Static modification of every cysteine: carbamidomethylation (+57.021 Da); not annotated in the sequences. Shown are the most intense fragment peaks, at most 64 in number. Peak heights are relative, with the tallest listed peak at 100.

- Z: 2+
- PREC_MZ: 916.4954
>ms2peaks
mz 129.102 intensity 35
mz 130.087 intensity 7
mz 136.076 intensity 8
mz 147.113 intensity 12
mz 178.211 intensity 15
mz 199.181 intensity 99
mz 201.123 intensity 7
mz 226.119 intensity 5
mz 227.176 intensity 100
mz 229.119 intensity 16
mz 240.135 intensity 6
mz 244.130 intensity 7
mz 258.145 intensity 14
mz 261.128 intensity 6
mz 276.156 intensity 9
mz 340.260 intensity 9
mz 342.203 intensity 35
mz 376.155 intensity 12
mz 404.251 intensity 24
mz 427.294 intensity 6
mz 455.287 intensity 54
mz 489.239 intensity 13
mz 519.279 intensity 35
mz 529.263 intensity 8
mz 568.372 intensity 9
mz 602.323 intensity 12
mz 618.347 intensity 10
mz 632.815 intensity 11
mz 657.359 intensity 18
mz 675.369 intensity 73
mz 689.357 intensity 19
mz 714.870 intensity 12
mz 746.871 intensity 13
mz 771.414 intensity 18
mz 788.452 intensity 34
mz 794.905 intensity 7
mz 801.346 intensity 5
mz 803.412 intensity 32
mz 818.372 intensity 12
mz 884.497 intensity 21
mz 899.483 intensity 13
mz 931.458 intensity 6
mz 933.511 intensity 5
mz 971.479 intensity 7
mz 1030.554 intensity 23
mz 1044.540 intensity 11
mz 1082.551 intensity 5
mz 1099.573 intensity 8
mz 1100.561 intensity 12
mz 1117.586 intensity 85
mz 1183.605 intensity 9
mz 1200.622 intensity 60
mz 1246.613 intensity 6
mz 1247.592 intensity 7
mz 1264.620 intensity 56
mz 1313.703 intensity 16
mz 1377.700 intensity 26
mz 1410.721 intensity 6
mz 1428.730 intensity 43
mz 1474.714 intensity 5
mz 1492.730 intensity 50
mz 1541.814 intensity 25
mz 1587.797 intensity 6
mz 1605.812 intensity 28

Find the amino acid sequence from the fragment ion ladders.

The precursor sits at m/z 916.4954 with charge 2+, so the neutral mass is 1830.976 Da.

y ions: C-terminus first, starting mass water plus a proton (19.018):
y1 147.113: +128.095 = K
y2 276.156: +129.043 = E
y3 404.251: +128.095 = K
y4 519.279: +115.028 = D
y5 618.347: +99.068 = V
y6 675.369: +57.022 = G
y7 788.452: +113.083 = L/I
y9 1030.554: +242.102 = a gap that fits N + Q (order open)
y10 1117.586: +87.032 = S
y11 1264.620: +147.034 = M(+15.99)
y12 1377.700: +113.080 = L/I
y13 1492.730: +115.030 = D
y14 1605.812: +113.082 = L/I
From the final y ion to the whole peptide (MH+): 226.17 = possibly L/I + L/I

Starting from a proton (1.007), the b series reads from the N-terminus:
b2 227.176: +226.169 = possibly L/I + L/I
b3 340.260: +113.084 = L/I
b4 455.287: +115.027 = D
b5 568.372: +113.085 = L/I
b(n) 1044.540: +476.168 = residues left unassigned
b(n) 1428.730: +384.190 = residues left unassigned
The gap from the last b ion to the whole peptide (MH+, less water) is 385.24, which corresponds to residues left unassigned

Together the steps give <226.169>LDLM(ox)S<242.102>LGVDKEK, with each open stretch written as its mass. Mass does not tell L from I, so L stands for either.

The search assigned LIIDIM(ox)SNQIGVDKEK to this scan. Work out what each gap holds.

LI weighs 226.168, for the gap of 226.169.
NQ weighs 242.102, for the gap of 242.102.
Peptide mass: 1830.976 Da (calculated).

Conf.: 99%
Fragment annotation:
y1-H2O 129.10
y1-NH3 130.09
y1 147.11
a2 199.18
internal ID-CO 201.12
b2 227.18
internal ID 229.12
internal DK 244.13
y2-H2O 258.15
internal IM(ox) 261.13
y2 276.16
b3 340.26
internal IID 342.20
internal DIM(ox) 376.16
y3 404.25
a4 427.29
b4 455.29
internal IDIM(ox) 489.24
y4 519.28
b5 568.37
y5 618.35
y11++ 632.82
y6-H2O 657.36
y6 675.37
y12++ 689.36
y13-CH4SO++ 714.87
y13++ 746.87
y14-CH4SO++ 771.41
y7 788.45
y14-NH3++ 794.91
y14++ 803.41
p-CH4SO++ 884.50
y9 1030.55
b9 1044.54
y10-H2O 1099.57
y10-NH3 1100.56
y10 1117.59
y11-CH4SO 1200.62
y11-H2O 1246.61
y11-NH3 1247.59
y11 1264.62
y12-CH4SO 1313.70
y12 1377.70
b13-H2O 1410.72
b13 1428.73
y13-H2O 1474.71
y13 1492.73
y14-CH4SO 1541.81
y14-H2O 1587.80
y14 1605.81